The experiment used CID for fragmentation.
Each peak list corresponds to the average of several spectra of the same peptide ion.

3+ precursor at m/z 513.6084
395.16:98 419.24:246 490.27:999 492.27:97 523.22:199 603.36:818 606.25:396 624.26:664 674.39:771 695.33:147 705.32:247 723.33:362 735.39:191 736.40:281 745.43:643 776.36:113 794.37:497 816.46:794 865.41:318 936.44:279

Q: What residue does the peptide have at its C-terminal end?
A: Arginine, i.e. R.

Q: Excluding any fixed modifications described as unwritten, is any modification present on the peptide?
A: No reportable modification.

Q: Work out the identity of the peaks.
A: 419.24: y3 | 490.27: y4 | 603.36: y5 | 674.39: y6 | 745.43: y7 | 816.46: y8 | 395.16: b4 | 523.22: b5 | 624.26: b6 | 723.33: b7 | 794.37: b8 | 865.41: b9 | 936.44: b10 | 606.25: b6-18 | 705.32: b7-18 | 776.36: b8-18 | 695.33: a7

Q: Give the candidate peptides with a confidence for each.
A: EGHAQTVAAALAMLR (prob. 0.99)